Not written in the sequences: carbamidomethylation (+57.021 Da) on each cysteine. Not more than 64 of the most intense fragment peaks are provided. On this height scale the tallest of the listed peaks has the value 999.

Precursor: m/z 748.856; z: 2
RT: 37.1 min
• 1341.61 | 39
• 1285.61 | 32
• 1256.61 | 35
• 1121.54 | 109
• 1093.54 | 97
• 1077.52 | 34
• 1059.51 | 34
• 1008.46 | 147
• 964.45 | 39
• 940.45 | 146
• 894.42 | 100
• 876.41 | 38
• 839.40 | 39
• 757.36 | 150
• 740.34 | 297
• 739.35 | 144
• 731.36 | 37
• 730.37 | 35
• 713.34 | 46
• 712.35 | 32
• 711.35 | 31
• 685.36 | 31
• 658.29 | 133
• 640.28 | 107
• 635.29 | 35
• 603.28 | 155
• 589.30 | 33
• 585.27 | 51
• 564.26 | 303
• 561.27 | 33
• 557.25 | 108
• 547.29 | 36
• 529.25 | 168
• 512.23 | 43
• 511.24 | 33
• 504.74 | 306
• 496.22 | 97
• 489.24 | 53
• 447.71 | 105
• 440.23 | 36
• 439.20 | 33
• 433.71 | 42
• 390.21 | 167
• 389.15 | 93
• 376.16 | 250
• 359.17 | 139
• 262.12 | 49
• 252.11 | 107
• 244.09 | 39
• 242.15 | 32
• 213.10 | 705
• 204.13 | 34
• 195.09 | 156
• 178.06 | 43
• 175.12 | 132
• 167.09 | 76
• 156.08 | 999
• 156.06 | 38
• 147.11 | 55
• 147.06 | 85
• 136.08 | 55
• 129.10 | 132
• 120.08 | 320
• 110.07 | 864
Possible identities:
#1 ASFNHTVHNLYGH, 99%
Mods: none | Chemical formula: C67H93N21O19 | Explained intensity: 76% | Measured neutral mass: 1495.697 Da
Peak assignments: 156.08 = y1 | 110.07 = immonium H | 213.10 = y2 | 120.08 = immonium F | 504.74 = b9 2+ | 740.34 = y6 | 376.16 = y3 | 529.25 = a5 | 195.09 = y2-H2O | 603.28 = y5 | 757.36 = b7 | 1008.46 = b9 | 940.45 = y8 | 739.35 = b7-H2O | 658.29 = b6 | 1121.54 = b10 | 557.25 = b5 | 640.28 = b6-H2O | 252.11 = NH internal | 447.71 = b8 2+ | 894.42 = b8 | 496.22 = b9-NH3 2+ | 1093.54 = a10 | 136.08 = immonium Y | 489.24 = y4 | 262.12 = FN internal | 713.34 = y12 2+ | 1341.61 = b12 | 839.40 = y7 | 876.41 = b8-H2O | 1059.51 = y9-H2O | 1077.52 = y9 | 561.27 = b10 2+ | 439.20 = b8-NH3 2+

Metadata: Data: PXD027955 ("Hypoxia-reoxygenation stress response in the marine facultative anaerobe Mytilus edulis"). Sample: Mytilus edulis. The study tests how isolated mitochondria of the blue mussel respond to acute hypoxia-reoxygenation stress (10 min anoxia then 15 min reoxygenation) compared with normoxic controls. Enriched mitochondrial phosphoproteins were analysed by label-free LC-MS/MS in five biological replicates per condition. Recorded for this sample: material: digestive gland mitochondria; extract: phosphoprotein enrichment; treatment: hypoxia-reoxygenation (10 min anoxia, 15 min reoxygenation). Digestion was done with trypsin. The experiment used Q Exactive as its mass spectrometer.